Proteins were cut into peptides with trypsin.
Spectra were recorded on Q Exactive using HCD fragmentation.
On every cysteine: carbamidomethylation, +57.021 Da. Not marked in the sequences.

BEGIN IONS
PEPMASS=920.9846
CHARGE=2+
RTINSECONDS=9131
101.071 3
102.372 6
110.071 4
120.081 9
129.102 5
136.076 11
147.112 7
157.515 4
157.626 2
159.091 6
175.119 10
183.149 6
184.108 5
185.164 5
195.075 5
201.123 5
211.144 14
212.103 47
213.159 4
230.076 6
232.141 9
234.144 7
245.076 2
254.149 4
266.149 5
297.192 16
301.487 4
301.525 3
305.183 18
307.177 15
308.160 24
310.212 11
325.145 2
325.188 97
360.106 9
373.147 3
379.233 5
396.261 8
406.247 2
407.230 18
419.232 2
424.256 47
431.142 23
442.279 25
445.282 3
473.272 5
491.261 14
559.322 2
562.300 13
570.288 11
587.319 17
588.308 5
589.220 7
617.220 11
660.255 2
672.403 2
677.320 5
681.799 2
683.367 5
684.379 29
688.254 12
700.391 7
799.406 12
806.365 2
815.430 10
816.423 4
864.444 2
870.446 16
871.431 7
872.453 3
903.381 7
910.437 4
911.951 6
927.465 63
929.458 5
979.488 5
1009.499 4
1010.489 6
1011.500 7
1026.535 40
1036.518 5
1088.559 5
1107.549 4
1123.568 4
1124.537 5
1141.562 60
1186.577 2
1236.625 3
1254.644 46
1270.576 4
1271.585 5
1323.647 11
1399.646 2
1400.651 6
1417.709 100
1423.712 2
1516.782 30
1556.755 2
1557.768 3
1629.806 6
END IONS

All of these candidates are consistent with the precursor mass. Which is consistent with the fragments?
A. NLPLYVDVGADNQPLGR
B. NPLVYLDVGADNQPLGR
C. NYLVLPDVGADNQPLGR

Candidate B.

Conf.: 0.99
Fragment ions: 101.071 immonium Q; 136.076 immonium Y; 175.119 y_1; 183.149 PL-CO internal; 184.108 a_2; 185.164 LV-CO internal; 195.075 b_2-NH3; 211.144 PL internal; 212.103 b_2; 213.159 LV internal; 230.076 DN internal; 232.141 y_2; 297.192 a_3; 307.177 b_3-H2O; 308.160 b_3-NH3; 310.212 PLV internal; 325.188 b_3; 396.261 a_4; 406.247 b_4-H2O; 407.230 b_4-NH3; 424.256 b_4; 442.279 y_4; 559.322 a_5; 570.288 b_5-NH3; 587.319 b_5; 684.379 y_6; 799.406 y_7; 815.430 b_7; 870.446 y_8; 910.437 y_9-NH3; 927.465 y_9; 1009.499 y_10-NH3; 1026.535 y_10; 1124.537 y_11-NH3; 1141.562 y_11; 1236.625 y_12-H2O; 1254.644 y_12; 1417.709 y_13; 1516.782 y_14